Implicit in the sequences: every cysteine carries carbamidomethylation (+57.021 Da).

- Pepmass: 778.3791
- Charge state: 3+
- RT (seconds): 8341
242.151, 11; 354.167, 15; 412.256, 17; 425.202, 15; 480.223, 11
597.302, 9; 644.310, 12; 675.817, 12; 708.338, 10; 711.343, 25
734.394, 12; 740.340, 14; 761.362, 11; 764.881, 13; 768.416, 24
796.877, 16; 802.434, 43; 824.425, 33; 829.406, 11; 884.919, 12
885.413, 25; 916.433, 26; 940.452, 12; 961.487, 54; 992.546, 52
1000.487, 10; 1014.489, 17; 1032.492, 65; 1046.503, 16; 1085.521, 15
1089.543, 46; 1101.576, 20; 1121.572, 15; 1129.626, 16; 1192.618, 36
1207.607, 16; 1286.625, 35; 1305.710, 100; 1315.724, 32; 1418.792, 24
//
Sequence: IQLEQEIENM[+15.9949]GAHLNAYTSR 90%
Mods: oxidation on M10
Calculated mass: 2332.1118 Da
Matched intensity: 35%
Bonds covered: 9 of 19
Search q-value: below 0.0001
Order not fixed by the main ion series: I1-Q2, L3-E6, N9-M10, G11-A12, A16-R20
Annotated peaks: 961.49 [y8]; 1089.54 [y10]; 1286.63 [y12-CH4SO]; 824.43 [y7]; 916.43 [y16-H2O^2]; 711.34 [y6]; 1014.49 [y18-CH4SO^2]; 1046.50 [y18^2]; 796.88 [y14^2]; 740.34 [y13^2]; 764.88 [y14-CH4SO^2]; 675.82 [y12^2]; 242.15 [b2]; 708.34 [y13-CH4SO^2]; 597.30 [y5]

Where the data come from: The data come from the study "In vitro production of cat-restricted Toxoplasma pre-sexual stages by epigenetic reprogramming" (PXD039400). Species listed for the study: Homo sapiens and Toxoplasma gondii RH. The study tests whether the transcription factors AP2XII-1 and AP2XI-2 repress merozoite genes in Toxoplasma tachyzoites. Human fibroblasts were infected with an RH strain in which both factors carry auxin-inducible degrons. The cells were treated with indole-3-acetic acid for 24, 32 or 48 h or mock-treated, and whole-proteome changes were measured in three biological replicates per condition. Conditions of this sample: strain: RH AP2XII-1 mAID / AP2XI-2 mAID; material: infected human foreskin fibroblast cells; genotype: AP2XII-1 and AP2XI-2 conditional double knockdown (auxin-inducible degron); treatment: indole-3-acetic acid (AP2 depletion); time: 48 h; medium: DMEM with 10% fetal bovine serum. Proteolytic enzyme: trypsin. Instrument of acquisition: Q Exactive HF.